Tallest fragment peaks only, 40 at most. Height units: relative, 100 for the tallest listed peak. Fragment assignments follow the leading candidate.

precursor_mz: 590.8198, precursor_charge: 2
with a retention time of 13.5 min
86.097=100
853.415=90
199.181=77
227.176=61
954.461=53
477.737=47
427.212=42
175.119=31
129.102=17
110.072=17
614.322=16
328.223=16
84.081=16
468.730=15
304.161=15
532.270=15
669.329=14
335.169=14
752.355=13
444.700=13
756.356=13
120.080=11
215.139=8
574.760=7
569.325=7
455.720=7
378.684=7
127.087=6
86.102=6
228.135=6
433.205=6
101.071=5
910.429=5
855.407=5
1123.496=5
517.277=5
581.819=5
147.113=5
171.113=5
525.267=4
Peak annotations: 86.097 imm. L/I; 110.072 imm. H; 175.119 y(1); 199.181 a(2); 215.139 int. IT; 227.176 b(2); 304.161 y(2); 328.223 b(3); 335.169 y(5)++; 378.684 y(6)++; 427.212 y(7)++; 433.205 y(3); 468.730 y(8)-H2O++; 477.737 y(8)++; 525.267 y(9)-H2O++; 532.270 y(4); 581.819 p-H2O++; 669.329 y(5); 756.356 y(6); 853.415 y(7); 954.461 y(8)
Putative IDs:
1) IITPSHVEER: 99%
Modifications: none
Formula: C51H85N15O17
Precursor mass error: +0.2 ppm
Intensity explained: 80%
Protein: Kynureninase (KYNU, Q16719)
Residues: 390-399
Neutral mass: 1179.625 Da
Stretches of unproven order: none

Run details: Taxon: Homo sapiens. Conditions of this sample: run type: fraction series; strain: MHCC97H; material: cells; health: hepatocellular carcinoma; method: Q Exactive, data-dependent LC-MS/MS; fraction: fraction 24. Precursors were fragmented using HCD.